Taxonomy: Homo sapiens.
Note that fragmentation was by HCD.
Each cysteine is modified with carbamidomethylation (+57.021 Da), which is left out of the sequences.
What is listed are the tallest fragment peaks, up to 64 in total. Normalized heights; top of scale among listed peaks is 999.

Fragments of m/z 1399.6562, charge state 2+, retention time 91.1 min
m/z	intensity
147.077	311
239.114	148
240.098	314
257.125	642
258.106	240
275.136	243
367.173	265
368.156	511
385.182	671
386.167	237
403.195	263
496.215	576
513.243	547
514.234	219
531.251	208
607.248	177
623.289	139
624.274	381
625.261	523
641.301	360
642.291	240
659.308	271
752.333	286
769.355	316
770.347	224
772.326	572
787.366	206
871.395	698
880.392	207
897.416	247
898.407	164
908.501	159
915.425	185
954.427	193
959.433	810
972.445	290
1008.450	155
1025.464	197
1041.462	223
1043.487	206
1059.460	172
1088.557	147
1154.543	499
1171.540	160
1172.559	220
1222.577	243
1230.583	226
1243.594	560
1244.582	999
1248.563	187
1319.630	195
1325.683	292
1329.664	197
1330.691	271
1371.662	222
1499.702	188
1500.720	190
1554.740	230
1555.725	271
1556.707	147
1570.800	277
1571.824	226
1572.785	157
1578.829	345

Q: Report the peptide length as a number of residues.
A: Peptide length = 23 residues.

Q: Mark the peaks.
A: y(1) +Q 147.08; y(2) +Q 275.14; y(3) +Q 403.20; y(4) +Q 531.25; y(5) +Q 659.31; y(6) +Q 787.37; y(7) +Q 915.43; y(8) +Q 1043.49; y(9) +Q 1171.54; y(12) +QQQ 1555.73; b(3) +TQH 367.17; b(4) +E 496.22; b(5) +E 625.26; b(6) +F 772.33; b(7) +V 871.40; b(8) +T 972.45; b(9) +S 1059.46; b(10) +L 1172.56; b(11) +A 1243.59; b(12) +Q 1371.66; b(13) +Q 1499.70; y(2)-H2O 257.13; y(2)-NH3 258.11; y(3)-H2O 385.18; y(3)-NH3 386.17; y(4)-H2O 513.24; y(4)-NH3 514.23; y(5)-NH3 642.29; y(6)-NH3 770.35; y(7)-NH3 898.41; b(5)-H2O 607.25; b(8)-H2O 954.43; b(9)-H2O 1041.46; b(10)-H2O 1154.54

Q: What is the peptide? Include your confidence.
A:
#1 TQHEEFVTSLAQQQQQQQQQQQQ, probability 0.99

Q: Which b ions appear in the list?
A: b3, b4, b5, b6, b7, b8, b9, b10, b11, b12 and b13.

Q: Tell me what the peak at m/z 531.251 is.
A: m/z 531.251 is identified as y(4), representing the last 4 residues (QQQQ), charge 1+.

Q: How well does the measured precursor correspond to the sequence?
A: The deviation from the calculated m/z of 1399.6581 is -1.3 ppm.